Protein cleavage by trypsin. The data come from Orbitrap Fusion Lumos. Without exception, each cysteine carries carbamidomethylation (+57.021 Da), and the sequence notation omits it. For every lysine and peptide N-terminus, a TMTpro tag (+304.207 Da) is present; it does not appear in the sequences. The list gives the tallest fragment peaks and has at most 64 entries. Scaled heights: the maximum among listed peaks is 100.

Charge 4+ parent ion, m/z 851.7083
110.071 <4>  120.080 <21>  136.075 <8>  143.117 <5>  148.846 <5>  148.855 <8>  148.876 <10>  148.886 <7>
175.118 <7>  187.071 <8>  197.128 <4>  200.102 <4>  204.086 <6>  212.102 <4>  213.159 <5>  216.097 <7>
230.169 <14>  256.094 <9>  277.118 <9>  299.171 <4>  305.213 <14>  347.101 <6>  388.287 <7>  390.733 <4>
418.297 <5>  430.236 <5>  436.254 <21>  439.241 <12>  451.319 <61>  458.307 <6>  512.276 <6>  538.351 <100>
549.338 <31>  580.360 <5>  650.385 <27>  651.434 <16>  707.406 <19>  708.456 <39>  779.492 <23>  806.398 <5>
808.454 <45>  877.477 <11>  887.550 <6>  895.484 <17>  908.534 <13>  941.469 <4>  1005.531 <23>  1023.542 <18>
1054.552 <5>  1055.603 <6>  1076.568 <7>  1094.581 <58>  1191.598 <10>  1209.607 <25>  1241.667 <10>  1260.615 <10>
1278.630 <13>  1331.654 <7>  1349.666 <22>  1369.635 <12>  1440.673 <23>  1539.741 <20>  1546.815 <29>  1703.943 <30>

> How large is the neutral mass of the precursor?
3402.804 Da, calculated as (m/z − 1.00728) × 4.

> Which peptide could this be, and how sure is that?
MITGTSQADCAVLIVAAGVGEFEAGISK (0.99)

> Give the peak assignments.
120.080 [imm F], 187.071 [int AD], 200.102 [int QA], 213.159 [int VL], 216.097 [int SQ], 277.118 [int EF], 299.171 [int VAAG], 305.213 [tag ion], 347.101 [int ADC], 436.254 [b(1)], 451.319 [y(1)], 538.351 [y(2)], 549.338 [b(2)], 650.385 [b(3)], 651.434 [y(3)], 707.406 [b(4)], 708.456 [y(4)], 779.492 [y(5)], 808.454 [b(5)], 877.477 [b(6)-H2O], 895.484 [b(6)], 908.534 [y(6)], 1005.531 [b(7)-H2O], 1023.542 [b(7)], 1055.603 [y(7)], 1076.568 [b(8)-H2O], 1094.581 [b(8)], 1191.598 [b(9)-H2O], 1209.607 [b(9)], 1241.667 [y(9)], 1369.635 [b(10)], 1440.673 [b(11)], 1539.741 [b(12)]